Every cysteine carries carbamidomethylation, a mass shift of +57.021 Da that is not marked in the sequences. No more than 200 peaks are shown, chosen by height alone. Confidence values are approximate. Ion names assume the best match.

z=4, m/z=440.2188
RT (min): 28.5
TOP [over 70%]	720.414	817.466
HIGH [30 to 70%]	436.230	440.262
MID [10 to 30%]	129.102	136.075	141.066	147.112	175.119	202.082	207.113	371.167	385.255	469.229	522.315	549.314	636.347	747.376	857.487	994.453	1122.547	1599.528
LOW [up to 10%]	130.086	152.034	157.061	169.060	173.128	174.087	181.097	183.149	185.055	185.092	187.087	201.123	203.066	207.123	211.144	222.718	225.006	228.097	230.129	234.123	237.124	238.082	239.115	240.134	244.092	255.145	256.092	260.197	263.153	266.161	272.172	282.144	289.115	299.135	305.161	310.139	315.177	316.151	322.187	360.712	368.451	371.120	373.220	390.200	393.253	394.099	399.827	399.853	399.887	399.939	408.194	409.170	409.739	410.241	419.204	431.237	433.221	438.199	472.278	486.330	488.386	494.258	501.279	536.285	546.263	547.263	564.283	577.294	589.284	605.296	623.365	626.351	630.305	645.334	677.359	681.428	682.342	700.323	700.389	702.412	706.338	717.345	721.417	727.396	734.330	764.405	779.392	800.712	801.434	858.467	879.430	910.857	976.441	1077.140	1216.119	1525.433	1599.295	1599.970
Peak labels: y(1) at 175.119, y(2) at 322.187, y(3) at 436.230, y(4) at 549.314, y(5) at 636.347, y(9) at 1122.547, y(10)²⁺ at 630.305, b(2) at 201.123, b(7) at 764.405, b(8) at 879.430, b(9) at 994.453, y(2)-NH3 at 305.161, y(3)-NH3 at 419.204, b(7)-NH3 at 747.376, b(9)-H2O at 976.441, a(2) at 173.128, internal SNS at 289.115, internal NSP at 299.135
Possible identities:
#1 LSNSPHKDDQSLNFR: 0.99
Chemical formula: C74H116N24O26
Share of listed intensity explained: 23%
Backbone bonds with an ion: 11 of 14
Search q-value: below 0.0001
Protein's organism: Schistosoma mansoni
Neutral mass: 1756.846 Da
Stretches of unproven order: L1-S2, N3-P5
Likely also present: ANSDLPPTHPIR/3 at m/z 439.90, with y(3) at 385.255, y(4) at 522.315, y(5) at 623.365, y(6) at 720.414, y(7) at 817.466

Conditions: Sample from Schistosoma mansoni. Sample conditions: material: esophageal fragment of adult worm; time: adult, 45 days after mouse infection. Digested with trypsin. Instrument of acquisition: Q Exactive HF.